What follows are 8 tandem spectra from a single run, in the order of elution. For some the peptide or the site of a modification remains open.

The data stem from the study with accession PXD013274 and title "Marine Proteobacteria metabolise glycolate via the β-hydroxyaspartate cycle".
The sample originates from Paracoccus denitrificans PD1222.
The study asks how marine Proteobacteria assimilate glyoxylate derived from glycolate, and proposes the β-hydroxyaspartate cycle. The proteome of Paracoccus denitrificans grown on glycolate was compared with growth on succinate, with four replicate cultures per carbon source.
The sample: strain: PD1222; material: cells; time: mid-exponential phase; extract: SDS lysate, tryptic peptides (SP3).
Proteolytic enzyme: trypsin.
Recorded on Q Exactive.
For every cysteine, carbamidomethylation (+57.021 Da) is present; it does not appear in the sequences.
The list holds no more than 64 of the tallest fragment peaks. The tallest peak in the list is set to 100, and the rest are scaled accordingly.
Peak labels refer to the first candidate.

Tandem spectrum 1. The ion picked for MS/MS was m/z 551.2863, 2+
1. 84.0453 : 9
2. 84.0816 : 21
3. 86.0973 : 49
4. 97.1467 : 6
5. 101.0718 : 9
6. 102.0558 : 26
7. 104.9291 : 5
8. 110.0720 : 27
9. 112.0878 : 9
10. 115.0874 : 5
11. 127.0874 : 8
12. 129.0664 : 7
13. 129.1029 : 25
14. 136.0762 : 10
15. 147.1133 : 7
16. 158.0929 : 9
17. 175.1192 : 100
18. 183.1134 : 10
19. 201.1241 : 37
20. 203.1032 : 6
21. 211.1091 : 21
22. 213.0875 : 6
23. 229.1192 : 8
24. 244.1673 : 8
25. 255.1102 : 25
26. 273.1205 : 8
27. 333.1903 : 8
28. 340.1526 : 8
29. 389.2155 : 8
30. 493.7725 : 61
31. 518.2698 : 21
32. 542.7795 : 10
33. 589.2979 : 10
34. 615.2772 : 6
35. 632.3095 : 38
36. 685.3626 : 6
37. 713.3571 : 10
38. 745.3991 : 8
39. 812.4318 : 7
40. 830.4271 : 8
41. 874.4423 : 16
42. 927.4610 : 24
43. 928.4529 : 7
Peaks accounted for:
y1 +R 175.1192
y3 +VD 389.2155
y5 +AE 589.2979
y7 +LQ 830.4271
y8++ +R 493.7725
b6 713.3571
b7 +V 812.4318
b8 +D 927.4610
y1-NH3 158.0929
y2-NH3 273.1205
b2-NH3 255.1102
a6 685.3626
parent-NH3++ 542.7795
EV-CO internal 201.1241
EV-H2O internal 211.1091
EV internal 229.1192
imm E-H2O 84.0453
imm L/I 86.0973
imm Q 101.0718
imm E 102.0558
imm R-NH3 112.0878
Match: DRLQAEVDR [90%]

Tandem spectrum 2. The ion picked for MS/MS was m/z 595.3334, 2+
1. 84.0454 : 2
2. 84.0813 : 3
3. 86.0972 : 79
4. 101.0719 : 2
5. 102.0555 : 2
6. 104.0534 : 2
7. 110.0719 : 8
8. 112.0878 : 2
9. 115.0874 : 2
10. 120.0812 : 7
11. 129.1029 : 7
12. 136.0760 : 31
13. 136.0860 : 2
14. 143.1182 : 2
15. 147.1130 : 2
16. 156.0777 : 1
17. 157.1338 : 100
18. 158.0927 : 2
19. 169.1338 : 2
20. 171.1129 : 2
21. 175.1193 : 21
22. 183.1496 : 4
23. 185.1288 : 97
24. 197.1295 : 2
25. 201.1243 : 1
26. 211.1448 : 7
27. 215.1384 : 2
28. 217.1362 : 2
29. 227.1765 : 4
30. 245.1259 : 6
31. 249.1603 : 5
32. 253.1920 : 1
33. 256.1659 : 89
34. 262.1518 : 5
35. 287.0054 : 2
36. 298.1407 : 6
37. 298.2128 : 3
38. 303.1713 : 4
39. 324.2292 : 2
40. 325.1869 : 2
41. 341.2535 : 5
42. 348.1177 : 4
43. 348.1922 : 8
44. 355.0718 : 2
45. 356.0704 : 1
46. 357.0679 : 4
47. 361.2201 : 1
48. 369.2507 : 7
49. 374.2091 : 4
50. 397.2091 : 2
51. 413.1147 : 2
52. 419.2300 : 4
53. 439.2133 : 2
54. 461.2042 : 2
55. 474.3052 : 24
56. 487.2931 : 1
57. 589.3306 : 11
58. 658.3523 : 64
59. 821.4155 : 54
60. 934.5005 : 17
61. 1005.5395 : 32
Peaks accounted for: no ion series assigned
Match: unassigned

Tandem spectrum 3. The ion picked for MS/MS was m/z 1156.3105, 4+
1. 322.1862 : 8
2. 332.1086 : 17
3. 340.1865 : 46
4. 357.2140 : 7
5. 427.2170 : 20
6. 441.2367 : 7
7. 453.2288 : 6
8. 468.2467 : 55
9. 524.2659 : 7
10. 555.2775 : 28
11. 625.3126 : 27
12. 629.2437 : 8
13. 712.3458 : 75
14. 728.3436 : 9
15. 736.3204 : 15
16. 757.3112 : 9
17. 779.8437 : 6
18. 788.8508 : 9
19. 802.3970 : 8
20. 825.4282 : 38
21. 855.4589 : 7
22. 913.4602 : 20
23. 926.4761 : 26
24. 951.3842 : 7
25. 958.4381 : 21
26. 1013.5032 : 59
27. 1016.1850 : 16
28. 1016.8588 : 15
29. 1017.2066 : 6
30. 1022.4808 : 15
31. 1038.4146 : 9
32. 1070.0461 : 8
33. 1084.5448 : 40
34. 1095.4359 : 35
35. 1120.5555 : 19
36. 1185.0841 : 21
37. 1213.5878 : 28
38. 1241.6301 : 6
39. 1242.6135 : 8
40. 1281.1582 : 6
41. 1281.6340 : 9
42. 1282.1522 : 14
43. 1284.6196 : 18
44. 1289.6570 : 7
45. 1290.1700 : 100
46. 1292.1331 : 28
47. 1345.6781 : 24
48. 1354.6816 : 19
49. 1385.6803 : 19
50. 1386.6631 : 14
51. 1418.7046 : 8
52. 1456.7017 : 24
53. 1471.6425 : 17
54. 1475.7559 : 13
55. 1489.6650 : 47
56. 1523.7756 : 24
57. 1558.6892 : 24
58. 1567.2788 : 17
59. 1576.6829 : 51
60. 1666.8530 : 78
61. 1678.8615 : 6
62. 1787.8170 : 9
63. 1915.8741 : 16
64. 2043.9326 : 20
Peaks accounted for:
y2 +FR 322.1862
y3 +M 453.2288
y4 +A 524.2659
y5 +T 625.3126
y6 +S 712.3458
y7 +L 825.4282
y8 +T 926.4761
y9 +S 1013.5032
y10 +A 1084.5448
y11 +E 1213.5878
y12 +A 1284.6196
y13 +T 1385.6803
y14 +A 1456.7017
y16 +PI 1666.8530
y21++ 1070.0461
y22++ +T 1120.5555
y23++ +E 1185.0841
y24++ +I 1241.6301
y25++ +P 1290.1700
y27++ +EQ 1418.7046
y29++ +PL 1523.7756
y29+++ 1016.1850
y30++ +S 1567.2788
b3 +SDE 332.1086
b6 +PEA 629.2437
b7 +Q 757.3112
b9 +GH 951.3842
b10 +S 1038.4146
b11 +G 1095.4359
b15 1489.6650
b16 +S 1576.6829
b16++ 788.8508
b19 +PLE 1915.8741
b19++ 958.4381
b20 +Q 2043.9326
b20++ 1022.4808
y25-H2O++ 1281.1582
y25-NH3++ 1281.6340
y26-NH3++ 1345.6781
b15-H2O 1471.6425
b15-H2O++ 736.3204
b16-H2O 1558.6892
b16-H2O++ 779.8437
PLE internal 340.1865
IATA internal 357.2140
SPLE internal 427.2170
PIET internal 441.2367
PLEQ internal 468.2467
Match: SDEPEAQGHSGPPTVSPLEQPIETGTEGKPIATAEASTLSTAMFR [90%]

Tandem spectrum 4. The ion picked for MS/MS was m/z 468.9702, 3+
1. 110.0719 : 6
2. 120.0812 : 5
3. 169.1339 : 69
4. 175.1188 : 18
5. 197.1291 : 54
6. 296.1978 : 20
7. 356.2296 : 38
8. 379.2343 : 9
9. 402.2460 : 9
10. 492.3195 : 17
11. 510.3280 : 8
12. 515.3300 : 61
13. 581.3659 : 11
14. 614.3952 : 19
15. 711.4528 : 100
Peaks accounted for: no ion series assigned
Match: no reliable match

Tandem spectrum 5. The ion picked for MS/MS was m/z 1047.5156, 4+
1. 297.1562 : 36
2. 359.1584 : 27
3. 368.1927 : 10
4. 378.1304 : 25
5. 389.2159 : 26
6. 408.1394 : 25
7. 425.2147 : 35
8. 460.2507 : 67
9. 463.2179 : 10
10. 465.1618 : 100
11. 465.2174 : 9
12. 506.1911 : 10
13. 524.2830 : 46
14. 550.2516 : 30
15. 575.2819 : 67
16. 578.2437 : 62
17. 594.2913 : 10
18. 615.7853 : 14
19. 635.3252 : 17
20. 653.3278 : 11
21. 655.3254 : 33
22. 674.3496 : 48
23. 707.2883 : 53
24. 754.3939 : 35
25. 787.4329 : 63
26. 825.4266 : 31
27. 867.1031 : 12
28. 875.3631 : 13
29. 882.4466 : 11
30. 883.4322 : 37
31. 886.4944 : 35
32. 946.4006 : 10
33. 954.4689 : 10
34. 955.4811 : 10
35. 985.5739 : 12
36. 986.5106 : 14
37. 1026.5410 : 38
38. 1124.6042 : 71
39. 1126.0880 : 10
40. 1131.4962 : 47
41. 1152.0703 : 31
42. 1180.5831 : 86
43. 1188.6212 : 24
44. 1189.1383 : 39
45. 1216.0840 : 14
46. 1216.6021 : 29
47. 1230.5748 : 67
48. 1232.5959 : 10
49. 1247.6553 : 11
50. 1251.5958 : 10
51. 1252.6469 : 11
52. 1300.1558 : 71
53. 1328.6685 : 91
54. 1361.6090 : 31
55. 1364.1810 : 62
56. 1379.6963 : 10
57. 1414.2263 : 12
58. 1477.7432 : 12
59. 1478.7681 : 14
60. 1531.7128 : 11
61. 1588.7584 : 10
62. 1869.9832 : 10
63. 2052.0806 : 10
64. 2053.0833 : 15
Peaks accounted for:
y4 389.2159
y5 +A 460.2507
y6 +D 575.2819
y7 +V 674.3496
y8 +L 787.4329
y9 +V 886.4944
y10 +V 985.5739
y12 +FD 1247.6553
y14 +TE 1477.7432
y22++ 1152.0703
y23++ +G 1180.5831
y24++ +A 1216.0840
y26++ +PA 1300.1558
y26+++ 867.1031
y27++ +G 1328.6685
y28++ +A 1364.1810
b3 +DEY 408.1394
b4 +G 465.1618
b5 +I 578.2437
b6 +E 707.2883
b8 +PA 875.3631
b9 +A 946.4006
b12 +GGA 1131.4962
b13 +V 1230.5748
b14 +M 1361.6090
b16 +VA 1531.7128
b17 +G 1588.7584
a5 550.2516
PAAG internal 297.1562
PAAGGA internal 425.2147
EYGI internal 463.2179
Match: DEYGIEPAAGGAVMVAGPAAGPAEAAEEKTEFDVVLVDAGANK [90%]

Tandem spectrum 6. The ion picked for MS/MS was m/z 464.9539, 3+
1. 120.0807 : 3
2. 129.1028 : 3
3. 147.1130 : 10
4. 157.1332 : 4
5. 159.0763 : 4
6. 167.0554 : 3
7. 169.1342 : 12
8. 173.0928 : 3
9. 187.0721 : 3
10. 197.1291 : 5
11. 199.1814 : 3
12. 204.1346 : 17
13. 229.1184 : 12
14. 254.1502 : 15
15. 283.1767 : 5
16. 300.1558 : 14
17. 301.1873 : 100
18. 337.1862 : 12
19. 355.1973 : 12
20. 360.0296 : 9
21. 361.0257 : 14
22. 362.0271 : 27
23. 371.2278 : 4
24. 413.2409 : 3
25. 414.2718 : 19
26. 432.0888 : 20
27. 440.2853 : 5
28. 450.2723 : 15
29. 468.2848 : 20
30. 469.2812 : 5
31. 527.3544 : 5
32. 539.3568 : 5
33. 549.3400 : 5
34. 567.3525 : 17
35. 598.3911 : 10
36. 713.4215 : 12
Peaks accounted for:
y1 +K 147.1130
y2 +G 204.1346
y3 +P 301.1873
y4 +L 414.2718
y5 +L 527.3544
y6 +A 598.3911
y7 +D 713.4215
b2 +PV 197.1291
b3 +G 254.1502
b4 +T 355.1973
b5 +L 468.2848
b6 +V 567.3525
y1-H2O 129.1028
y3-H2O 283.1767
b4-H2O 337.1862
b5-H2O 450.2723
b6-H2O 549.3400
a2 169.1342
a5 440.2853
a6 539.3568
GT internal 159.0763
DA internal 187.0721
LD internal 229.1184
LDA internal 300.1558
VGTL internal 371.2278
LDAL internal 413.2409
Match: PVGTLVLDALLPGK [90%]

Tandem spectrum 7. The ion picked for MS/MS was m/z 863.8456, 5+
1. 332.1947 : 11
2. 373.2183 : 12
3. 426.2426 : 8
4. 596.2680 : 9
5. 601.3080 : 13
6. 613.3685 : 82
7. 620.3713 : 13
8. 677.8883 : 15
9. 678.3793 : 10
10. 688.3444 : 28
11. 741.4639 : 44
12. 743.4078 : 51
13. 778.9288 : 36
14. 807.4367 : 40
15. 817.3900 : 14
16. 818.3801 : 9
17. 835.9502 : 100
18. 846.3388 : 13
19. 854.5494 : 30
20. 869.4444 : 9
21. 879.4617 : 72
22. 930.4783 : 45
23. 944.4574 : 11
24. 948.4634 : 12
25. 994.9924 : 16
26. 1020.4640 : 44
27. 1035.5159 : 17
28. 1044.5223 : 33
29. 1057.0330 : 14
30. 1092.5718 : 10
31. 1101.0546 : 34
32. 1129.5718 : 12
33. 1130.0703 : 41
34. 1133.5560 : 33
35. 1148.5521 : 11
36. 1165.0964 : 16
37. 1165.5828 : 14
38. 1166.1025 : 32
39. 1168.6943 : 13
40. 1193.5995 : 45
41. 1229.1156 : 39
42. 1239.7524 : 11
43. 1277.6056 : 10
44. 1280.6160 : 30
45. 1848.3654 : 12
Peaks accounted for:
y4 332.1947
y7 +PAL 613.3685
y8 +K 741.4639
y9 +L 854.5494
y12 +SNL 1168.6943
y13 +A 1239.7524
y13++ 620.3713
y14++ +D 677.8883
y15++ +M 743.4078
y16++ +A 778.9288
y17++ +G 807.4367
y18++ +G 835.9502
y19++ +S 879.4617
b9 1020.4640
b10 +L 1133.5560
b11 +F 1280.6160
b16++ 944.4574
b17++ +T 994.9924
b18++ +V 1044.5223
b19++ +I 1101.0546
b20++ +G 1129.5718
b21++ +A 1165.0964
b22++ +G 1193.5995
b23++ +A 1229.1156
b12-H2O++ 688.3444
b18-H2O++ 1035.5159
Match: ELEDHPDAILFIDEIHTVIGAGATSGGAMDASNLLKPALAGGK [90%]

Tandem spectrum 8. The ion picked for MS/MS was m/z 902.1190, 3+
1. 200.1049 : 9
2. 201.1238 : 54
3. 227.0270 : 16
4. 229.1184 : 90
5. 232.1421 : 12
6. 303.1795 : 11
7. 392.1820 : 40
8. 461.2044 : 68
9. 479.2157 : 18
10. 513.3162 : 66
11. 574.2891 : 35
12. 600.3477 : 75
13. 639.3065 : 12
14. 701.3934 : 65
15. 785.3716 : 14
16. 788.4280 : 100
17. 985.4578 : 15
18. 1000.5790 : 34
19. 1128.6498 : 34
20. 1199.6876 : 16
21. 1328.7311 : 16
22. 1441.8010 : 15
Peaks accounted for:
y2 +GR 232.1421
y3 +A 303.1795
y5 +PI 513.3162
y6 +S 600.3477
y7 +T 701.3934
y8 +S 788.4280
y10 +VL 1000.5790
y11 +Q 1128.6498
y12 +A 1199.6876
y13 +E 1328.7311
y14 +I 1441.8010
b2 +DI 229.1184
b3 +Y 392.1820
b4 +S 479.2157
b4-H2O 461.2044
b5-H2O 574.2891
a2 201.1238
AQ internal 200.1049
Match: DIYSIGDAEAEVIEAQVLSTSPIAGR [90%]